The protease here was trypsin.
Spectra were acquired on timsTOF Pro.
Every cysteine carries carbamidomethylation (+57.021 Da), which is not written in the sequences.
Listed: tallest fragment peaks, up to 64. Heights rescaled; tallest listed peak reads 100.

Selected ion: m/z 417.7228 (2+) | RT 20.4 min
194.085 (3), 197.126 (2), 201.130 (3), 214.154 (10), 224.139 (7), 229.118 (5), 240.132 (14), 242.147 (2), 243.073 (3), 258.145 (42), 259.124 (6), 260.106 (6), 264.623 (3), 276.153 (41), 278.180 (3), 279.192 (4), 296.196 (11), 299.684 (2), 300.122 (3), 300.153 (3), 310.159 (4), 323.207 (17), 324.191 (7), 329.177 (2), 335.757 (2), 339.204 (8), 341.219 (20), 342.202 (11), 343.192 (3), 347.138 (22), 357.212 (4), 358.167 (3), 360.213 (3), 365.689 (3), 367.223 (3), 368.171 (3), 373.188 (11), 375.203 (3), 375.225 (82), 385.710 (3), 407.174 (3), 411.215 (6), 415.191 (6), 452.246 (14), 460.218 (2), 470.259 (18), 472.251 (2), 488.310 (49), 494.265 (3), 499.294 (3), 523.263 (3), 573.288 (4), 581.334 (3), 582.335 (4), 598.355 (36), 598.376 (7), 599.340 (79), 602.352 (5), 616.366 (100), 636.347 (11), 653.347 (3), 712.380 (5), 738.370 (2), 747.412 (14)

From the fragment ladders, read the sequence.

Neutral precursor mass: 833.431 Da, from m/z 417.7228 at charge 2+.

y series, C-terminal residue first, counted from water plus a proton (19.018):
y2 276.153: +257.135 = a gap that may be A + W, or E + K, or R + T (this step gives no order)
y3 375.225: +99.072 = V
y4 488.310: +113.085 = L/I
y5 616.366: +128.056 = Q
y6 747.412: +131.046 = M
How far from the last y ion to MH+? 87.03 = S

In the b series, reading runs from the N-terminus and begins at a proton (1.007):
b ion 347.138: +346.131 = unidentified residues
b ion 460.218: +113.080 = L/I
Going from the last b ion to the whole peptide (MH+ minus water): 356.21 = unidentified residues

That gives SMQLV{257.135}; these steps do not settle the rest. Any L could be I.

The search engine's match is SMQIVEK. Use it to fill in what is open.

- EK: calculated 257.138, observed 257.135
Its calculated mass is 833.432 Da, and the precursor gives 833.431.

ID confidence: confident
Labelled peaks:
ion	m/z
y5	616.366
y3	375.225
y5-NH3	599.340
y4	488.310
y2-H2O	258.145
y2	276.153
y5-H2O	598.355
b3	347.138
internal QIV	341.219
internal QIVE	470.259
y6	747.412
internal IVE	342.202
internal MQI	373.188
internal IVE-H2O	324.191
internal MQ	260.106
y2-NH3	259.124
internal VE	229.118
y3-H2O	357.212
y6-NH3(2+)	365.689
y5-H2O(2+)	299.684
b4	460.218